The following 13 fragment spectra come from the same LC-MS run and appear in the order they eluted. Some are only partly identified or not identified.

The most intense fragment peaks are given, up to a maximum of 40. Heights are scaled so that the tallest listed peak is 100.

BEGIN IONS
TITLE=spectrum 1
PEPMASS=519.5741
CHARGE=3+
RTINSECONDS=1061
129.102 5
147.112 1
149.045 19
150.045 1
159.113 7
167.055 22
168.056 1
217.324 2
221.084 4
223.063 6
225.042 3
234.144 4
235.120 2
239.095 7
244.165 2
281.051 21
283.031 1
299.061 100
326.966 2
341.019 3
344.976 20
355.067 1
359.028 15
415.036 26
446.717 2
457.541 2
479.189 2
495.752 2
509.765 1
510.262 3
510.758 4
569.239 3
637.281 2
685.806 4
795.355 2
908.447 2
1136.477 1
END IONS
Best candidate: SVPHEDYRSHDSK (very likely, 90%)
Calculated monoisotopic mass: 1555.7015 Da; Error: -0.7 ppm; Bonds covered: 5 of 12; Neutral mass: 1555.700 Da; Residues the ladder does not order: S1-V2, H4-D6, Y7-D11
Identified fragments: 129.10: y1-H2O | 147.11: y1 | 159.11: a2 | 234.14: y2 | 446.72: y7(2+) | 457.54: y11(3+) | 637.28: y10(2+) | 685.81: y11(2+)

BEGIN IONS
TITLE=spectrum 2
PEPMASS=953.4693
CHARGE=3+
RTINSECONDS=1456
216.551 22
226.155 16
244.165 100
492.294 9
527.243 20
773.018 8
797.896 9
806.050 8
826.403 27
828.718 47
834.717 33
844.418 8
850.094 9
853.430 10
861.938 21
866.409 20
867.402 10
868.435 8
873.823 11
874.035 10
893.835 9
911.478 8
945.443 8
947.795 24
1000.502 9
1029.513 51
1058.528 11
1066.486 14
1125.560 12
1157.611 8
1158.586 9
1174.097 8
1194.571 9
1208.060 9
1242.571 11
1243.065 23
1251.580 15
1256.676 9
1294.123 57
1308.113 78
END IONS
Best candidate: RSVSHGSNHAQNAEEQRNEPSVSIPK (toss-up, 60%)
Neutral mass: 2857.386 Da
Identified fragments: 226.16: y2-H2O | 244.17: y2 | 945.44: b9-NH3 | 947.80: p-NH3(3+) | 1066.49: b19(2+) | 1208.06: b22(2+) | 1242.57: b23-H2O(2+) | 1243.07: b23-NH3(2+) | 1251.58: b23(2+) | 1308.11: b24(2+)

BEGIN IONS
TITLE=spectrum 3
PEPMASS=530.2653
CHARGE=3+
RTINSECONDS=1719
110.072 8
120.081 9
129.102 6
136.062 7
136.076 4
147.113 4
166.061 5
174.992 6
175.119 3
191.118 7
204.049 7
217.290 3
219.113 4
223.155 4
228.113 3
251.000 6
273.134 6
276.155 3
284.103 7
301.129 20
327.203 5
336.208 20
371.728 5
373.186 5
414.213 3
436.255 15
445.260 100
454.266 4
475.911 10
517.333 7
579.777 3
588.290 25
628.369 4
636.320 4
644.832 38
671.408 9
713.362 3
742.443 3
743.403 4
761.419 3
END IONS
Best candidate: YHLGMYHERINR (very likely, 90%)
Calculated monoisotopic mass: 1587.7729 Da; Error: +0.8 ppm; Bonds covered: 4 of 11; Neutral mass: 1587.774 Da; Residues the ladder does not order: G4-N11
Identified fragments: 110.07: Imm-H | 136.08: Imm-Y | 175.12: y1 | 273.13: a2 | 301.13: b2 | 414.21: b3 | 475.91: y11(3+) | 579.78: y9-NH3(2+) | 588.29: y9(2+) | 636.32: y10-NH3(2+) | 644.83: y10(2+) | 713.36: y11(2+)

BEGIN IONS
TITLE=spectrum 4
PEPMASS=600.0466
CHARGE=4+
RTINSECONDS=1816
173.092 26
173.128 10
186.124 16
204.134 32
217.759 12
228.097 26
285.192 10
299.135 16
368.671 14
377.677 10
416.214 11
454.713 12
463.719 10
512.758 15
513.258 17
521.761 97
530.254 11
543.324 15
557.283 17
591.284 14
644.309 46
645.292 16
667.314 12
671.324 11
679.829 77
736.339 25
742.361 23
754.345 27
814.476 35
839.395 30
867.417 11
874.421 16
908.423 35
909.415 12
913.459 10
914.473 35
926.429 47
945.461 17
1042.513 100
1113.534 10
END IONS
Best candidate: ATPRPDSNSLASSAPATKDNPDGK (near certain, 99%)
Calculated monoisotopic mass: 2396.1568 Da; Error: +0.2 ppm; Bonds covered: 12 of 23; Neutral mass: 2396.157 Da; Residues the ladder does not order: A1-T2, P3-N8, T17-D19, P21-D22, G23-K24
Identified fragments: 173.09: b2 | 186.12: y2-H2O | 204.13: y2 | 416.21: y4 | 454.71: b9-H2O(2+) | 463.72: b9(2+) | 512.76: y10-H2O(2+) | 513.26: y10-H2O(2+) iso1 | 521.76: y10(2+) | 530.25: y5 | 557.28: y11(2+) | 644.31: y13(2+) | 667.31: internal-PRPDSN | 679.83: y14(2+) | 742.36: y22(3+) | 839.40: b8 | 874.42: y8 | 908.42: b9-H2O | 926.43: b9 | 945.46: y9 | 1042.51: y10

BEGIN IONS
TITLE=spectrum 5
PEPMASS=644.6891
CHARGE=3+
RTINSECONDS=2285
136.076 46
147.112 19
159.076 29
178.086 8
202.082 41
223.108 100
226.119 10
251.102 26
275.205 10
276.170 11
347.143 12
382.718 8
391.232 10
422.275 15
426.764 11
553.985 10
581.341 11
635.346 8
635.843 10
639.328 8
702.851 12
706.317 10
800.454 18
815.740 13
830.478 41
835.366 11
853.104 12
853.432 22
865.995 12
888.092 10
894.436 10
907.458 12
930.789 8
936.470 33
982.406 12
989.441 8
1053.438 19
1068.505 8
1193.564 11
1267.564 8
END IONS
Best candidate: SNAPAAHLEIKPDELAKK (very likely, 90%)
Calculated monoisotopic mass: 1931.0476 Da; Error: -1.1 ppm; Bonds covered: 5 of 17; Neutral mass: 1931.045 Da; Residues the ladder does not order: S1-N2, P4-K11, P12-A16
Identified fragments: 147.11: y1 | 202.08: b2 | 275.21: y2 | 553.99: y15(3+) | 800.45: y7 | 830.48: y15(2+) | 866.00: y16(2+)

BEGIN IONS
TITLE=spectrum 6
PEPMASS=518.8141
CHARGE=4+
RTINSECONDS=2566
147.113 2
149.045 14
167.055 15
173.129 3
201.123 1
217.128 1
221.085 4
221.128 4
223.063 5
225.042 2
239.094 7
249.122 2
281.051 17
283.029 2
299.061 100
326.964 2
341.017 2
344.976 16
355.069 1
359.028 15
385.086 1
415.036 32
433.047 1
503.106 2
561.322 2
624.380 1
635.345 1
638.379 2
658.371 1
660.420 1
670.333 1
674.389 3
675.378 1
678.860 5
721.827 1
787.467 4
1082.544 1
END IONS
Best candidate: VVEARPARPVTVHSISLLK (toss-up, 60%)
Neutral mass: 2071.227 Da
Identified fragments: 147.11: y1 | 635.35: b6-NH3 | 638.38: b12(2+) | 660.42: y6

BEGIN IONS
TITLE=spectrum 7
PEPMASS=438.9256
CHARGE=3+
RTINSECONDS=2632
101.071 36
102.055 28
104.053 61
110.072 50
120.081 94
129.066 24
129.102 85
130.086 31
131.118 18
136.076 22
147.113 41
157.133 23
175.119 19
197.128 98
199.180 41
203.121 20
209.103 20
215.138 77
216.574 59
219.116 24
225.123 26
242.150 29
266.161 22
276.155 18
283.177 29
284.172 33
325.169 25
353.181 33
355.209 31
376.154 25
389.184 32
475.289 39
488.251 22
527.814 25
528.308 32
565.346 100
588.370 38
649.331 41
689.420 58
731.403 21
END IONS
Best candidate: EIQAALTLAKEK (very likely, 90%)
Calculated monoisotopic mass: 1313.7555 Da; Error: -0.4 ppm; Bonds covered: 5 of 11; Neutral mass: 1313.755 Da; Residues the ladder does not order: E1-L6, A9-K10
Identified fragments: 101.07: Imm-Q | 102.06: a1 | 129.10: y1-H2O | 130.09: y1-NH3 | 147.11: y1 | 215.14: a2 | 225.12: b2-H2O | 276.16: y2 | 353.18: b3-H2O | 475.29: y4 | 527.81: y10-H2O(2+) | 528.31: y10-NH3(2+) | 588.37: y5 | 689.42: y6
Another precursor seems to contribute: LQM[Oxidation]VEMPLAHK [z=3] - 242.15: b2 | 284.17: y2 | 355.21: y3 | 389.18: b3 | 488.25: b4 | 565.35: y5

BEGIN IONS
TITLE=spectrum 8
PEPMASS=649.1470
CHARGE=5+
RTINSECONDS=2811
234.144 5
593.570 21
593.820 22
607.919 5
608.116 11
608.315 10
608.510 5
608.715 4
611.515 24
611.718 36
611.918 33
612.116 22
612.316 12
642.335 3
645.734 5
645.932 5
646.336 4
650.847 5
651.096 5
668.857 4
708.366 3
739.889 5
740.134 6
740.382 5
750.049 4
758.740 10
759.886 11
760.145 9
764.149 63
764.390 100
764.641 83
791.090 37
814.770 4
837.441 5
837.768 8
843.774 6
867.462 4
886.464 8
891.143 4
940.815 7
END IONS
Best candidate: GAESILAASAPPQHQERPGAVAIGSVRGQTTGK (toss-up, 60%)
Neutral mass: 3240.699 Da
Identified fragments: 642.34: b7 | 645.73: p-NH3(5+) | 645.93: p-NH3(5+) iso1 | 758.74: y22(3+) | 791.09: y23(3+) | 814.77: y24(3+) | 843.77: y25(3+) | 867.46: y26(3+) | 891.14: y27(3+)

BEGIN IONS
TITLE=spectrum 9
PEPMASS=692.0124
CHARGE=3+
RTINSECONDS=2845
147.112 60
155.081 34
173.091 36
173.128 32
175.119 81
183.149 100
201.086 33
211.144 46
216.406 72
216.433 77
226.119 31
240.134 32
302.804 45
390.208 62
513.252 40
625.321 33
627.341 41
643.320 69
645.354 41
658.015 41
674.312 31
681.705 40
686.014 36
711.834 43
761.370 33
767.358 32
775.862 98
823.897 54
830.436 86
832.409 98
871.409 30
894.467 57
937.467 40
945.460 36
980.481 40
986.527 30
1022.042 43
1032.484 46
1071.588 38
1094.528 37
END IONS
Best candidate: EAPILQMEQNGDFGRGRR (very likely, 90%)
Calculated monoisotopic mass: 2073.0174 Da; Error: -1.0 ppm; Bonds covered: 5 of 17; Neutral mass: 2073.015 Da; Residues the ladder does not order: E1-A2, P3-I4, M7-R17
Identified fragments: 173.09: a2 | 175.12: y1 | 201.09: b2 | 625.32: y16(3+) | 686.01: p-H2O(3+) | 711.83: y12(2+) | 767.36: y13-NH3(2+) | 775.86: y13(2+) | 823.90: y14-NH3(2+) | 832.41: y14(2+) | 937.47: y16(2+)

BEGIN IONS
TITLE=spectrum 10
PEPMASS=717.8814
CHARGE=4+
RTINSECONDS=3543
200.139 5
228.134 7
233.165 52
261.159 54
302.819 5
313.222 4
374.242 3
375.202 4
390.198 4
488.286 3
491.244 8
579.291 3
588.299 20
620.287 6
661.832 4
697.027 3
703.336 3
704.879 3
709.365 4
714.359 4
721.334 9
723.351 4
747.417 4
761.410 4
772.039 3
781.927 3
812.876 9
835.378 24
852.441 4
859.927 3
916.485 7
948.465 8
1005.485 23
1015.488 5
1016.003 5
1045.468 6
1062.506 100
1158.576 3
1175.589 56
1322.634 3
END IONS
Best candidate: AVESLRAISHEHSPSDLEAHFVPLVK (toss-up, 60%)
Neutral mass: 2867.496 Da
Identified fragments: 709.37: b13(2+) | 761.41: y14-NH3(2+) | 772.04: b21(3+) | 1015.49: b19(2+)
Another precursor seems to contribute: LFIGGLNTETNEK [z=2] - 261.16: b2 | 374.24: b3 | 390.20: y3 | 488.29: b5 | 491.24: y4 | 620.29: y5 | 721.33: y6 | 835.38: y7 | 948.47: y8 | 1005.49: y9 | 1062.51: y10 | 1175.59: y11

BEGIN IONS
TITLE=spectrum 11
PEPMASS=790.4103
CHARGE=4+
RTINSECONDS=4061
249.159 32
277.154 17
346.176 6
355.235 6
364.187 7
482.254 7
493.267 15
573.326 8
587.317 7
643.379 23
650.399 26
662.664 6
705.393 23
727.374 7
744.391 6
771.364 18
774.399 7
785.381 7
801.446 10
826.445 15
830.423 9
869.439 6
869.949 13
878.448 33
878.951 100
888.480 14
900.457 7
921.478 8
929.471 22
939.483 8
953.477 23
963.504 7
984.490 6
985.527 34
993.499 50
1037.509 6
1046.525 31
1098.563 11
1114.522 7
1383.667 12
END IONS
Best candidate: [Acetyl]-TSIHFVVHPLPGTEDQLNDRLREVSEK (toss-up, 60%)
Neutral mass: 3157.612 Da
Identified fragments: 364.19: b6(2+) | 482.25: b8(2+) | 587.32: b10(2+) | 662.66: y17(3+) | 727.37: b6 | 826.45: b7 | 963.50: b8 | 984.49: y17-H2O(2+) | 993.50: y17(2+) | 1098.56: y19(2+)

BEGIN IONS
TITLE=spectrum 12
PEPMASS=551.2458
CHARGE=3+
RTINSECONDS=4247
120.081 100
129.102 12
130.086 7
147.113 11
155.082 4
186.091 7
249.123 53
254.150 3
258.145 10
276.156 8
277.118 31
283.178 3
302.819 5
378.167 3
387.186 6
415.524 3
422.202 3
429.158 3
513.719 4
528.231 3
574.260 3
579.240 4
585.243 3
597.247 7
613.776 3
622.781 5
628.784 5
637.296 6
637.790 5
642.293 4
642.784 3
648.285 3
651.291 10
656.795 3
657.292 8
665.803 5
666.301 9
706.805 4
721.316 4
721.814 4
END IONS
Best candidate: [Gln->pyro-Glu]-QKEQQEYMEAQEK (likely, 65%); else ETNVSKEDTDQEEK (long shot, 10%)
The fragments do not clearly separate these candidates.
Neutral mass: 1650.716 Da
Identified fragments, assuming the first: 129.10: y1-H2O | 130.09: y1-NH3 | 147.11: y1 | 249.12: b4(2+) | 258.15: y2-H2O | 276.16: y2 | 387.19: y3-NH3 | 642.29: y10(2+) | 706.81: y11(2+)

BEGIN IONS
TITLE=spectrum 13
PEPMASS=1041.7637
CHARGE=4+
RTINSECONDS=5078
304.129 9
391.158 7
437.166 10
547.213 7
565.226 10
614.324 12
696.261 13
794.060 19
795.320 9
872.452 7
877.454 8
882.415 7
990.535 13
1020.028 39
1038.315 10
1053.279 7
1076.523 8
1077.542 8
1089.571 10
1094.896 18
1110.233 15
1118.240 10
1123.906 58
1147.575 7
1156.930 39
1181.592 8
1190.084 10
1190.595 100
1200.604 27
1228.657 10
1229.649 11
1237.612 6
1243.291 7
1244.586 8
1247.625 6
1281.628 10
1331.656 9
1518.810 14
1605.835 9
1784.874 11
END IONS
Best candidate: SSFDQMVSGTSFQRLIPEDGPAAHSPEQVQRLIFCTGK (very likely, 90%)
Calculated monoisotopic mass: 4163.0204 Da; Error: +1.3 ppm; Bonds covered: 12 of 37; Neutral mass: 4163.026 Da; Residues the ladder does not order: S1-F3, G9-I16, P17-E18, G20-H24, P26-Q30, R31-K38
Identified fragments: 304.13: b3-H2O | 391.16: y4-NH3 | 437.17: b4 | 547.21: b5-H2O | 565.23: b5 | 696.26: b6 | 794.06: y22(3+) | 795.32: b7 | 1020.03: y19(2+) | 1076.52: b30(3+) | 1077.54: y20(2+) | 1094.90: y30(3+) | 1123.91: y31(3+) | 1156.93: y32(3+) | 1181.59: y22-H2O(2+) | 1190.60: y22(2+) | 1200.60: y33(3+) | 1243.29: y34(3+) | 1281.63: y35(3+) | 1518.81: y13 | 1605.84: y14 | 1784.87: b16

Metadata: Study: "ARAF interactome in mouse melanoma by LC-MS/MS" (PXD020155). The analysed material came from Mus musculus. Conditions of this sample: strain: NRAS-mutated mouse melanoma cells; material: cultured melanoma cells; medium: HAM F-12 with 10% fetal bovine serum; extract: anti-ARAF immunoprecipitation, on-bead tryptic digest. The digest was prepared with trypsin. Acquisition details: instrument Q Exactive HF-X, fragmentation HCD.